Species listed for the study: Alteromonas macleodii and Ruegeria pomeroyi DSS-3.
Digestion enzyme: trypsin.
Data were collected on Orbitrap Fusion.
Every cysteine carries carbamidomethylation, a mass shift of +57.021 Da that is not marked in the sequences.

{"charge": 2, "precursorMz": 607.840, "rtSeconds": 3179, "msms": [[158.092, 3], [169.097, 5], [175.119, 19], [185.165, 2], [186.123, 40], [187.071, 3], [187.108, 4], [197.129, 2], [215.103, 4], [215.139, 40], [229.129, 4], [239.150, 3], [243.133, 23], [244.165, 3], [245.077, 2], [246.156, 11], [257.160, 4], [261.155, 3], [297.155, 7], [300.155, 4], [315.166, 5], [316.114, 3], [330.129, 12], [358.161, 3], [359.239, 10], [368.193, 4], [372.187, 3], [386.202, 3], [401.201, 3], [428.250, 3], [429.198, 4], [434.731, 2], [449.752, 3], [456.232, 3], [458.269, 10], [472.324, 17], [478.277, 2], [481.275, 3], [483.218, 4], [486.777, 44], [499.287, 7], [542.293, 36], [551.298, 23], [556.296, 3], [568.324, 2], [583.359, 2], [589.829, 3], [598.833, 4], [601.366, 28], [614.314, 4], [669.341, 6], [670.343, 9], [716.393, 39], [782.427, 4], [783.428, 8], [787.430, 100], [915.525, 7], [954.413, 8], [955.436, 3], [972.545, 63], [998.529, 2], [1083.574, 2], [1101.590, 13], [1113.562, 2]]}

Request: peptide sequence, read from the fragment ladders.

The precursor has m/z 607.840 and charge 2+, which gives a neutral mass of 1213.665 Da.

y series, reading in from the C-terminus, initial value water plus a proton (19.018):
y1 175.119: +156.101 = R
y2 246.156: +71.037 = A
y3 359.239: +113.083 = L/I
y4 472.324: +113.085 = L/I
y5 601.366: +129.042 = E
y6 716.393: +115.027 = D
y7 787.430: +71.037 = A
y8 915.525: +128.095 = K
y9 972.545: +57.020 = G
y10 1101.590: +129.045 = E
From the last y ion to the intact peptide (MH+): 113.08 = L/I

b ions, from the N-terminus, starting at a proton (1.007):
b2 243.133: +242.126 = a mass that would fit E + L/I, or K + N
b3 300.155: +57.022 = G
b4 428.250: +128.095 = K
b5 499.287: +71.037 = A
b6 614.314: +115.027 = D

The match is IEGKADELIAR (calculated mass 1213.667 Da). The mass differences alone cannot distinguish L from I.

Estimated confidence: almost certain, 99%
Fragment ions: y(1)-17 (158.092), y(1) (175.119), int GK (186.123), int EG (187.071), a(2) (215.139), y(2)-17 (229.129), b(2) (243.133), int DE (245.077), y(2) (246.156), int GKA (257.160), int EGK-18 (297.155), b(3) (300.155), int EGK (315.166), int ADE (316.114), int DEL (358.161), y(3) (359.239), int GKAD (372.187), int EGKA (386.202), b(4) (428.250), int ADEL (429.198), y(8)-17^2 (449.752), y(8)^2 (458.269), y(4) (472.324), b(5)-18 (481.275), y(9)^2 (486.777), b(5) (499.287), y(10)-18^2 (542.293), y(10)^2 (551.298), y(5)-18 (583.359), precursor-18^2 (598.833), y(5) (601.366), b(6) (614.314), y(6) (716.393), y(7) (787.430), y(8) (915.525), y(9) (972.545), y(10)-18 (1083.574), y(10) (1101.590)